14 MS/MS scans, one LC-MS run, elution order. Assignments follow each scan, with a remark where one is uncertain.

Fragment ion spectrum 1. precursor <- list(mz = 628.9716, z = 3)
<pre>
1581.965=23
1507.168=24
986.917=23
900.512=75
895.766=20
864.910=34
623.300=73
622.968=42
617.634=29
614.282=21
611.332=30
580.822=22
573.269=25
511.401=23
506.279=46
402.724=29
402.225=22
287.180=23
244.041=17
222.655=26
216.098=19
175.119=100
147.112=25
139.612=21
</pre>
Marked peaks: no ion series assigned
Best hit: no reliable match

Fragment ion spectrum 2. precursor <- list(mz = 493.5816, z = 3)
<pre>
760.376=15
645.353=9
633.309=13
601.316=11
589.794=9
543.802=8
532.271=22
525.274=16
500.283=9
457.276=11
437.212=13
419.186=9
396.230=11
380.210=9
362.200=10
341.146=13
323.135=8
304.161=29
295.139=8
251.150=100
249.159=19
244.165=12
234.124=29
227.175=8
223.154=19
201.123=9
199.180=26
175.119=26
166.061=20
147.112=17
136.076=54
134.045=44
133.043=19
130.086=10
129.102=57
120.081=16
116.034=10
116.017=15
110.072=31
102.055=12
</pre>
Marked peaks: no ion series assigned
Best hit: not identified

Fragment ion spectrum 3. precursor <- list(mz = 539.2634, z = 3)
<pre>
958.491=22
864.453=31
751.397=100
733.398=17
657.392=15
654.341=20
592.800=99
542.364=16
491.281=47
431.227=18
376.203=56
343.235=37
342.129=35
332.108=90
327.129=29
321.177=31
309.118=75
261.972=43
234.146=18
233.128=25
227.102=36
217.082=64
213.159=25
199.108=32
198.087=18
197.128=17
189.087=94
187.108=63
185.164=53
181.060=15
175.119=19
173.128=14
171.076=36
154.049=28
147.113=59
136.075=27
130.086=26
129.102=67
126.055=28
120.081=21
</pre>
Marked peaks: no ion series assigned
Best hit: unassigned

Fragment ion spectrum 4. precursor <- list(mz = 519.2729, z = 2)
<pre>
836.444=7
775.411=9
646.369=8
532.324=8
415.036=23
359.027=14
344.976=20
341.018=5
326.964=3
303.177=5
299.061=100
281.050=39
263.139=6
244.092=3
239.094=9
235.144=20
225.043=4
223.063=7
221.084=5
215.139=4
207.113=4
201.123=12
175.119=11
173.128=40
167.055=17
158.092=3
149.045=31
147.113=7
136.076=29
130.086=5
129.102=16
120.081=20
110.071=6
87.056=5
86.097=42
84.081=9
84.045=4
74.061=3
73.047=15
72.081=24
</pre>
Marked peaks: y1 +R at 175.119, y4 +PFI at 532.324, y5 +N at 646.369, y6 +E at 775.411, b2 +VY at 263.139, y1-NH3 at 158.092, a2 at 235.144, immonium V at 72.081, immonium E-H2O at 84.045, immonium L/I at 86.097, immonium N at 87.056, immonium F at 120.081, immonium Y at 136.076
Best hit: VYENPFIR (prob. 70%)

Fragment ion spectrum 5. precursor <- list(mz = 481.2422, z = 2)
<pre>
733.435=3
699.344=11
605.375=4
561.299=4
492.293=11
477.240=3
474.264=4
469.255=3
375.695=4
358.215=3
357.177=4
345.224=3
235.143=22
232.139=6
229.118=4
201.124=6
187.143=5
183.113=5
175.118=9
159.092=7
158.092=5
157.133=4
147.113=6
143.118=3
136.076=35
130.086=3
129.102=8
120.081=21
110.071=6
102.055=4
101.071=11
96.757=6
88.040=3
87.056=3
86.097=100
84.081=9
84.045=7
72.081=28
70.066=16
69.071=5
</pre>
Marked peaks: no ion series assigned
Best hit: no reliable match
Seems to contain ions of: IDQIFIGR/2 at m/z 481.28, with y1 at 175.118, b2 at 229.118, y2 at 232.139, y3 at 345.224, b3 at 357.177, y4 at 492.293, y5 at 605.375, y6 at 733.435

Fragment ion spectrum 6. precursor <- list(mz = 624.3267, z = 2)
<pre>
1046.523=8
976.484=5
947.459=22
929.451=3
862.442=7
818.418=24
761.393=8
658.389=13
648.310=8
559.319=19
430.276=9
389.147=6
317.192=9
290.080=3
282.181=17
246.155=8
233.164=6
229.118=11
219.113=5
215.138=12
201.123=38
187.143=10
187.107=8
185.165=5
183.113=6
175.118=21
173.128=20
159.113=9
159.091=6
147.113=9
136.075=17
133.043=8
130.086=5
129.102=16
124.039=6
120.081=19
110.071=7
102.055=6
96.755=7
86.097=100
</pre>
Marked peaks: y1 +R at 175.118, y2 +A at 246.155, y3 +A at 317.192, y4 +L at 430.276, y5 +E at 559.319, y6 +V at 658.389, y7 +C[Carbamidomethyl] at 818.418, y8 +E at 947.459, y9 +V at 1046.523, b2 +LS at 201.123, y8-H2O at 929.451, b2-H2O at 183.113, b3-H2O at 282.181, a2 at 173.128, int SV-CO at 159.113, int SV at 187.107, int VE at 229.118, int EC[Carbamidomethyl] at 290.080, int VEC[Carbamidomethyl] at 389.147, immonium L/I at 86.097, immonium E at 102.055, immonium C(cam) at 133.043
Best hit: LSVEC[Carbamidomethyl]VELAAR at M+1 (prob. 90%)
Chemical formula: C52H91N15O18S; Share of listed intensity explained: 70%

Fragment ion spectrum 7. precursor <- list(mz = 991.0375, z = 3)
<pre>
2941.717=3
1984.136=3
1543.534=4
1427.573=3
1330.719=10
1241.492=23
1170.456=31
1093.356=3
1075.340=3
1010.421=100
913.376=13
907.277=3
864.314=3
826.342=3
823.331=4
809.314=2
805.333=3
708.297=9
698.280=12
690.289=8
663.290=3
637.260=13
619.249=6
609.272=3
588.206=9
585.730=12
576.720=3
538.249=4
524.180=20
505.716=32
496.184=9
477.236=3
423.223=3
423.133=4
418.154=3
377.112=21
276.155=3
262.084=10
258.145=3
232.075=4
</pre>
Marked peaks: no ion series assigned
Best hit: unassigned

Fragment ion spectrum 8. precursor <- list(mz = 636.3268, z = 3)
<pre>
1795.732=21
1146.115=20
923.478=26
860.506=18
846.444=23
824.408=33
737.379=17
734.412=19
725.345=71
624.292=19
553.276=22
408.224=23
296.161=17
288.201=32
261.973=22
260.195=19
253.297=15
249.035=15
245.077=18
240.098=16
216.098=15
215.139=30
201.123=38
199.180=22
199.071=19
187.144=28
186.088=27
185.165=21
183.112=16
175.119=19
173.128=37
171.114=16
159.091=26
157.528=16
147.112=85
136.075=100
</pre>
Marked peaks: no ion series assigned
Best hit: no confident match

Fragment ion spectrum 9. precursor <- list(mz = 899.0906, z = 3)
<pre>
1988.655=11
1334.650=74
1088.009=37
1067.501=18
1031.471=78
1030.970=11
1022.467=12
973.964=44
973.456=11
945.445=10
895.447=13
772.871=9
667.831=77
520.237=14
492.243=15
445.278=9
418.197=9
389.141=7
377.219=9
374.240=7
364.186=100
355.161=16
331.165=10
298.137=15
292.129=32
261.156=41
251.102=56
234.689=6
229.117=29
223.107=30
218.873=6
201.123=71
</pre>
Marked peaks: no ion series assigned
Best hit: unidentified

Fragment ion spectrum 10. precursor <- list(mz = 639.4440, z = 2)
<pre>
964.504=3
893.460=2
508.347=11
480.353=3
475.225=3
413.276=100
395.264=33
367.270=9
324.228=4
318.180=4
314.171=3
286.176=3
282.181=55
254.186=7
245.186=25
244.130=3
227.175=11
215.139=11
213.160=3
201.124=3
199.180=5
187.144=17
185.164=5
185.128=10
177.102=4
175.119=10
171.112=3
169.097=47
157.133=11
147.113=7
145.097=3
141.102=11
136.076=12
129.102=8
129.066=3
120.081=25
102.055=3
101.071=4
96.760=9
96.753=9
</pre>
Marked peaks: no ion series assigned
Best hit: unknown

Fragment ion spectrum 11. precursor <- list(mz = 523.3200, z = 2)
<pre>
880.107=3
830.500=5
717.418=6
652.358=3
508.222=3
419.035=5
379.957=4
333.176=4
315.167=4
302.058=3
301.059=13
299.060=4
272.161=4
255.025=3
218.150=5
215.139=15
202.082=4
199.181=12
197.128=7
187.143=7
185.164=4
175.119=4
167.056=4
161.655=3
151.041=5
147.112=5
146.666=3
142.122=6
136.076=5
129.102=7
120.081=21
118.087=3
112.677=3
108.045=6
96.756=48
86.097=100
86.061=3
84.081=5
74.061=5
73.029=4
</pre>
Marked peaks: no ion series assigned
Best hit: no peptide assigned

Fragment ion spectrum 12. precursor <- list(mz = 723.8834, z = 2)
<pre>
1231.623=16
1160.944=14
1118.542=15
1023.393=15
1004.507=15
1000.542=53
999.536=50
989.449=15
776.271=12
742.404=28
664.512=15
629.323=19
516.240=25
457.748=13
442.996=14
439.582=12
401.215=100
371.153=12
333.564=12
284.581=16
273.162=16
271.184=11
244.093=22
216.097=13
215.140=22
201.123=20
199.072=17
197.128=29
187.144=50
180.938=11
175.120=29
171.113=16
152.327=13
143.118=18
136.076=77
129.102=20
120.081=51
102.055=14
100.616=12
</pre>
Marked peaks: no ion series assigned
Best hit: unknown

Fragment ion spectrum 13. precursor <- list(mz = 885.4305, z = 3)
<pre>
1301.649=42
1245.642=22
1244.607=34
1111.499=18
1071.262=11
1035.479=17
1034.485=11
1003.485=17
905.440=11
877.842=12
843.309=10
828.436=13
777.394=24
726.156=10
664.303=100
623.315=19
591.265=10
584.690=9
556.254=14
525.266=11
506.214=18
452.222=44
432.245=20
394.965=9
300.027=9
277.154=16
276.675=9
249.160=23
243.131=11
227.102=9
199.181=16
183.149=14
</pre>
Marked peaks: no ion series assigned
Best hit: unassigned

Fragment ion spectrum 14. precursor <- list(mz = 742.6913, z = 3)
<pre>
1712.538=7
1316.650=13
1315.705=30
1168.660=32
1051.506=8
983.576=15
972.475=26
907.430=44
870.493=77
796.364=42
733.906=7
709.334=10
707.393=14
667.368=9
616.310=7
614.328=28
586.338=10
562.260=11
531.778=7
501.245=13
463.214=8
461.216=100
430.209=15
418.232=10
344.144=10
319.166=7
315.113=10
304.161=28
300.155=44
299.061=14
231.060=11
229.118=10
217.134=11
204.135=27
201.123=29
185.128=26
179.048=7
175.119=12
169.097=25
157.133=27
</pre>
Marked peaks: no ion series assigned
Best hit: no reliable match
Seems to contain ions of: APFGQLPILEVDGK/2 at m/z 742.41, with b2 at 169.097, y2 at 204.135, y4 at 418.232, b5 at 501.245, b6 at 614.328, y8 at 870.493, y9 at 983.576, y11 at 1168.660

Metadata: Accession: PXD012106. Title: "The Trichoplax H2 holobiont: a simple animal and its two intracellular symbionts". The specimen is from Trichoplax sp. H2. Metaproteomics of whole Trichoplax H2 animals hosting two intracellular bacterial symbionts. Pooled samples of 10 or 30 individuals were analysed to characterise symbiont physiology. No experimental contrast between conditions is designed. Recorded for this sample: material: whole animals. Enzymatic digestion was performed using trypsin. Note that the data were acquired on Q Exactive with HCD fragmentation.